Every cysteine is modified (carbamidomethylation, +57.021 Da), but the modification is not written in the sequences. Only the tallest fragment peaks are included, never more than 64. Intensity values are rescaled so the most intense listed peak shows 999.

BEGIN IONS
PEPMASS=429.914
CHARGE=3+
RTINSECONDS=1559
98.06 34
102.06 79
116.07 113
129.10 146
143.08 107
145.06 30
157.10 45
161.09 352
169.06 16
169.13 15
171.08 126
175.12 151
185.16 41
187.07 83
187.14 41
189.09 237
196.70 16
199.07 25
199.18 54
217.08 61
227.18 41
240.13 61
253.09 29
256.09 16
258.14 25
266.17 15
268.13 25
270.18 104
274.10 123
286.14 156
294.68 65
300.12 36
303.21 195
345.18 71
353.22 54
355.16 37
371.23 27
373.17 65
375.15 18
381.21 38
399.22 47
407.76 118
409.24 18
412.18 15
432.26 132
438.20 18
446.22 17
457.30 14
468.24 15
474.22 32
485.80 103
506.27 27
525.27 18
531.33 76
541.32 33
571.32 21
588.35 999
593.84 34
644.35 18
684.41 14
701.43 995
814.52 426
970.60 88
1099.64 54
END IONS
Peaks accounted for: y1 +R (175.12) | y5 (588.35) | y5++ (294.68) | y6 +L (701.43) | y7 +L (814.52) | y7++ (407.76) | b2 +ES (217.08) | b5 +VAS (474.22) | y5-NH3 (571.32) | y6-NH3 (684.41) | b2-H2O (199.07) | a1 (102.06) | a2 (189.09) | internal-LL-CO (199.18) | internal-LL (227.18) | internal-SVA-H2O (240.13) | internal-SVA (258.14) | internal-LDG (286.14) | internal-SVAS (345.18) | internal-VASL (371.23) | internal-LLDG (399.22)
Peptide call: ESVASLLDGKIR
Confidence: 0.80
Competing matches: ESVASLLGDKIR, 0.10
The order of two neighbouring residues is in doubt.

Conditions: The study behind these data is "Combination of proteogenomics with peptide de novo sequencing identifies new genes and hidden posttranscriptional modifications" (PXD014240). The sample originates from Sordaria macrospora. Proteolytic enzyme: trypsin.